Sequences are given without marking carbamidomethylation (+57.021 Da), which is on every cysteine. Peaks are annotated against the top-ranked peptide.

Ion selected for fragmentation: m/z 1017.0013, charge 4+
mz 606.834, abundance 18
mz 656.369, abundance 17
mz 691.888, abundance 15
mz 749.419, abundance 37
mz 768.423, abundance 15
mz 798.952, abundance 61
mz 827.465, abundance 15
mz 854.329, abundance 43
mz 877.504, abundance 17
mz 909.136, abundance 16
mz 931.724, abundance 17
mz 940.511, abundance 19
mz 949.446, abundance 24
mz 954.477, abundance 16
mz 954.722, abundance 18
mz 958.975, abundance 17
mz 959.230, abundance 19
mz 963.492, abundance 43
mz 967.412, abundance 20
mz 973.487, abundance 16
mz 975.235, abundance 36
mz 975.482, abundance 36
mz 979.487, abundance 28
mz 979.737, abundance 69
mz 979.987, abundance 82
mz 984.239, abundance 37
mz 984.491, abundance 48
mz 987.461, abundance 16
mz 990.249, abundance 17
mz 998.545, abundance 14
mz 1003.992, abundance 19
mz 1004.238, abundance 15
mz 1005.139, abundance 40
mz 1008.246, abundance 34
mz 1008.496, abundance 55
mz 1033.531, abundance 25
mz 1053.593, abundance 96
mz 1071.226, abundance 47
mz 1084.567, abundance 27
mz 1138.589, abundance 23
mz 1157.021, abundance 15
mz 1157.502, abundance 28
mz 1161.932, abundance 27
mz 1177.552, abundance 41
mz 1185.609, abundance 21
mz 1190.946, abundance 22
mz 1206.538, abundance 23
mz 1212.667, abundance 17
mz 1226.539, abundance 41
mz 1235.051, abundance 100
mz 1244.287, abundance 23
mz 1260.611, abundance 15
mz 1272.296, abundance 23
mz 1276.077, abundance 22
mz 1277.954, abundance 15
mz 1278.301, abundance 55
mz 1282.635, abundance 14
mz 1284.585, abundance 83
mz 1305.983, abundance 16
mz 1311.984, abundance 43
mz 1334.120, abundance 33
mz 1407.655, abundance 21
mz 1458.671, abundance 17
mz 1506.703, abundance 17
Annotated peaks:
854.329: y8
967.412: y9
1177.552: y11
949.446: y16^2+
1206.538: y21^2+
1235.051: y22^2+
1284.585: y23^2+
1334.120: y24^2+
1407.655: y25^2+
1506.703: y27^2+
1260.611: y34^3+
940.511: b9
1053.593: b10
749.419: b14^2+
798.952: b15^2+
827.465: b16^2+
998.545: b19^2+
1084.567: b21^2+
909.136: b25^3+
963.492: b26^3+
1033.531: b28^3+
1071.226: b29^3+
1161.932: b32^3+
1190.946: b33^3+
1244.287: b34^3+
1226.539: y22-17^2+
1276.077: y23-17^2+
Candidate: ITAPAKDKDIPTFVVGVNEGDYKHEYPIISNASCTTN
Probability: 99%
Mods: only the fixed ones | Error: -1.9 ppm | Backbone bonds with an ion: 17 of 36 | From protein: Glyceraldehyde-3-phosphate dehydrogenase A, chloroplastic (GAPA, P50362) | Species: Chlamydomonas reinhardtii | Neutral mass: 4063.976 Da

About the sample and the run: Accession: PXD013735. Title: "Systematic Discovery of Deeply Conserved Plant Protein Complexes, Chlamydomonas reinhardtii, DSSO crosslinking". The sample was sourced from Chlamydomonas reinhardtii. Protein cleavage by chymotrypsin. Measured on Orbitrap Fusion Lumos (CID).